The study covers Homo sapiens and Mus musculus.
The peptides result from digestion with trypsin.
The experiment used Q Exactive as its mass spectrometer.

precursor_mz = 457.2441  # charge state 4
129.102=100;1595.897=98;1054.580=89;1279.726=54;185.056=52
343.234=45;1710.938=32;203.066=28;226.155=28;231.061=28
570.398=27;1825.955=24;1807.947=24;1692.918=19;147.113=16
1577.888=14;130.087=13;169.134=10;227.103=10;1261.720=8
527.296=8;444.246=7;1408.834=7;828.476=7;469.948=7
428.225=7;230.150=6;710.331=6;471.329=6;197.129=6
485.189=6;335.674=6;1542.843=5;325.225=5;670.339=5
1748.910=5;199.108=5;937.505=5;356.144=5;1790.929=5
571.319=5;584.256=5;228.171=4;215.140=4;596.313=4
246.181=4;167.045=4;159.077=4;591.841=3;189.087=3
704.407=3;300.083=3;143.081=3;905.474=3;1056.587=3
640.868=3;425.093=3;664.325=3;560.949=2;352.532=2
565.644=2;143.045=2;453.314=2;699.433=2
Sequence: DDSTKPKPEEEVKPVK (confidence 99%)
Cleavages seen: 12 of 15 | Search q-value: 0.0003 | Protein's organism: Homo sapiens | Observed mass: 1824.947 Da | Order taken from the database: S3-T4, P8-E9
What each peak is: 129.102 [y1-H2O], 130.087 [y1-NH3], 147.113 [y1], 169.134 [PV-CO internal], 189.087 [ST internal], 197.129 [PV internal], 199.108 [PE-CO internal], 203.066 [a2], 226.155 [KP internal], 227.103 [PE internal], 228.171 [y2-H2O], 230.150 [TK internal], 231.061 [b2], 246.181 [y2], 300.083 [b3-H2O], 325.225 [y3-H2O], 343.234 [y3], 356.144 [PEE internal], 469.948 [y12^3], 471.329 [y4], 485.189 [PEEE internal], 570.398 [y5], 584.256 [PEEEV internal], 591.841 [y10^2], 704.407 [y12^2], 710.331 [PKPEEE internal], 828.476 [y7], 1054.580 [y9], 1261.720 [y11-H2O], 1279.726 [y11], 1577.888 [y14-H2O], 1595.897 [y14], 1692.918 [y15-H2O], 1710.938 [y15], 1825.955 [parent]